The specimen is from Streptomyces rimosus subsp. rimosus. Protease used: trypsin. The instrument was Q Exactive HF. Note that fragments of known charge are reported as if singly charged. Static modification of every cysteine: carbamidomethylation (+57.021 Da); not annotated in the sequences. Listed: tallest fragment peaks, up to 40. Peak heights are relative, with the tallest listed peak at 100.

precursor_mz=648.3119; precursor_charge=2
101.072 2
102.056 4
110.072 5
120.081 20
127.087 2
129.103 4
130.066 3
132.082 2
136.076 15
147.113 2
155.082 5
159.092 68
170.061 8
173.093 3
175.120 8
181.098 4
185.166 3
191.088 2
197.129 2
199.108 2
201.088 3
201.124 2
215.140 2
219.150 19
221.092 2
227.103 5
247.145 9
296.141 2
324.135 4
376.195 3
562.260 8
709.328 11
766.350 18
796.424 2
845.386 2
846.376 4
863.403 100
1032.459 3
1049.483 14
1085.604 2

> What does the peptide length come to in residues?
The peptide is 11 residues long.

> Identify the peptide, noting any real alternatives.
FVWPGFGENSR
Confidence: 99%

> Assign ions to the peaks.
  102.056 Imm-E
  120.081 Imm-F
  127.087 int. PG-CO
  155.082 int. PG
  159.092 Imm-W
  175.120 y1
  219.150 a2
  247.145 b2
  376.195 y3
  562.260 y5
  709.328 y6
  766.350 y7
  845.386 y8-H2O
  846.376 y8-NH3
  863.403 y8
  1032.459 y9-NH3
  1049.483 y9

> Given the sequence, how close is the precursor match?
Referenced to the computed m/z of 648.3120, the error is -0.2 ppm.

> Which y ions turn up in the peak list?
y1, y3, y5, y6, y7, y8 and y9.

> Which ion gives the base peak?
That's y8 at m/z 863.403, in other words the last 8 residues (PGFGENSR), charge 1+.